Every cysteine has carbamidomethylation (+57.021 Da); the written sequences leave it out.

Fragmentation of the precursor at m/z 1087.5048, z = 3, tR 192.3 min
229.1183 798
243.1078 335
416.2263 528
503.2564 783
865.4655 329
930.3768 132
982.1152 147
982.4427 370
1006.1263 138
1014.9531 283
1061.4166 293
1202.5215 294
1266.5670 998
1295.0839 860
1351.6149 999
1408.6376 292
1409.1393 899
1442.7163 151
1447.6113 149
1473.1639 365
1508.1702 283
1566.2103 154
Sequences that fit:
1) GGDGAVSRDDMPSTTPYHLATCLEGLNQANI | 45%
2) GGDGAVSRDDMPSTTPYHLATCLEGLNQANL | 45%
Assigned peaks for the leading candidate:
* 930.3768 = b10
* 1061.4166 = b11
* 1447.6113 = b15
* 1014.9531 = b20^2+
* 1266.5670 = b24^2+
* 1295.0839 = b25^2+
* 1351.6149 = b26^2+
* 1408.6376 = b27^2+
* 1508.1702 = b29^2+
* 229.1183 = y2-NH3
* 243.1078 = int. NQ
* 1409.1393 = b27^2+ 13C

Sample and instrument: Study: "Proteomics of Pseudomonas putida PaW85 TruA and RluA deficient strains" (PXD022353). The sample analysed here came from Pseudomonas putida KT2440. Recorded for this sample: strain: PaW85 (KT2440 isogenic); material: whole cells; genotype: wild type; medium: M9 glucose + casamino acids; time: mid-log phase. enzyme=trypsin. Mass spectrometer: LTQ Orbitrap XL.